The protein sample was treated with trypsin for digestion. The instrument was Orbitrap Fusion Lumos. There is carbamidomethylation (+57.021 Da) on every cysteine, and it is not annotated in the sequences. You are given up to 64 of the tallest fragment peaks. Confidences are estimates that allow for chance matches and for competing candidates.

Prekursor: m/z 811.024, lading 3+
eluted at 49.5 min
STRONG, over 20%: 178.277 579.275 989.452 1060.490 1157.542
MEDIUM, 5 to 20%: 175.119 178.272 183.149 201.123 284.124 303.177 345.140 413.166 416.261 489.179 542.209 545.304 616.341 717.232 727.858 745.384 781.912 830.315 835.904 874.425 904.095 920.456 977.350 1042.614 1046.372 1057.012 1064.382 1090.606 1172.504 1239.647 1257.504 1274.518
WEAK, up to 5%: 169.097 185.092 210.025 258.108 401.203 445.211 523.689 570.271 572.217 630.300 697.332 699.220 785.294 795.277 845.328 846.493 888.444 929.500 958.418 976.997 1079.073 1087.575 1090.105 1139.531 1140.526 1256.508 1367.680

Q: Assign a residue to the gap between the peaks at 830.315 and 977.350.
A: The gap is 147.035, which matches methionine (M) with oxidation, residue mass 147.035.

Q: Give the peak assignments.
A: y1 +R 175.12, y2 +Q 303.18, y3 +L 416.26, y4 +E 545.30, y5 +A 616.34, y6 +E 745.38, y7 +E 874.43, y8 +D 989.45, y9 +A 1060.49, y10 +P 1157.54, y10^2+ 579.28, y12 +PL 1367.68, y13^2+ +S 727.86, b3 +AGE 258.11, b7 717.23, b8 +I 830.32, b9 +M[+15.9949] 977.35, b10 +S 1064.38, b12 +PL 1274.52, y10-H2O 1139.53, y10-H2O^2+ 570.27, b7-H2O 699.22, b10-H2O 1046.37, b12-H2O 1256.51, int. PA 169.10, int. SP 185.09, int. PAD 284.12, int. PADE 413.17, int. IM[+15.9949]SP 445.21, int. PADEE 542.21, y10-H2O isotope 1140.53

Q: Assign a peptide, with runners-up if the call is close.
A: AGEDDNDIM[+15.9949]SPLPADEEAELQR - confident

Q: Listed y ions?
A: y1, y2, y3, y4, y5, y6, y7, y8, y9, y10, y12 and y13.

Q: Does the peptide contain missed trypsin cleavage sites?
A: No.